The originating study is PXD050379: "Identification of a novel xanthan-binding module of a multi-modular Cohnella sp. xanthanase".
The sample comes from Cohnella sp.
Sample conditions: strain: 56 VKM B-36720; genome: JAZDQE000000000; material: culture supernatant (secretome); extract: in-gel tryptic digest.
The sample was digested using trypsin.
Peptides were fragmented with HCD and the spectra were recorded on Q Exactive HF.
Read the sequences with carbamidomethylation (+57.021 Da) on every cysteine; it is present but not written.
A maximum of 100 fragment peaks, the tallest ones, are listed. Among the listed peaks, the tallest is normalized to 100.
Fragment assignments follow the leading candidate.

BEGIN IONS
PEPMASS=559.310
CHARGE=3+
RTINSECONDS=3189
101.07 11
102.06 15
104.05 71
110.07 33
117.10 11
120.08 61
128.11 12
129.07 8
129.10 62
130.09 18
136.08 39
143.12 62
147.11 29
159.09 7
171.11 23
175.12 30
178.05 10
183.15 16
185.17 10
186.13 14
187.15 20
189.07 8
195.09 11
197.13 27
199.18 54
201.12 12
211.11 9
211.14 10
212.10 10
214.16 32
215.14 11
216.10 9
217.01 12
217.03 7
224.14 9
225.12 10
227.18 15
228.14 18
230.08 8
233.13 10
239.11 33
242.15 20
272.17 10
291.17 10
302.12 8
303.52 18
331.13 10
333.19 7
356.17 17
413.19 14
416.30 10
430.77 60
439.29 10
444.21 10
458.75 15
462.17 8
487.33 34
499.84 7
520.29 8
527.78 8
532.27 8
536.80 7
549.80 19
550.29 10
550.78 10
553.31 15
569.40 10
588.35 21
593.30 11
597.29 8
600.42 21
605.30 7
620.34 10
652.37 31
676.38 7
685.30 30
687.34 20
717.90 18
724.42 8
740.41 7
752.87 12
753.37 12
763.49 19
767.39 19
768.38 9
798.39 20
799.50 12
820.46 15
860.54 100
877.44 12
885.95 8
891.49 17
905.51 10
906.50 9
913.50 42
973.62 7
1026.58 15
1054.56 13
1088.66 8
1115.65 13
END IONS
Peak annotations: y1 = 175.12, y3 = 416.30, y4 = 487.33, y5 = 600.42, y6 = 763.49, y7 = 860.54, y7^2 = 430.77, y8 = 973.62, y9 = 1088.66, y10^2 = 588.35, y12^2 = 652.37, y13^2 = 717.90, b2 = 242.15, b2-H2O = 224.14, b2-NH3 = 225.12, b3-NH3 = 356.17, b4-NH3 = 413.19, b7-H2O = 685.30, b8-H2O = 798.39, a1 = 101.07, a2 = 214.16, precursor-H2O^3 = 553.31, internal GAS = 216.10, internal GASD = 331.13, Imm-M = 104.05, Imm-Y = 136.08
Best candidate: QLMGASDLPYIALKR 0.99
Mods: none
Share of listed intensity explained: 37%
Peptide ends: one end was not made by the enzyme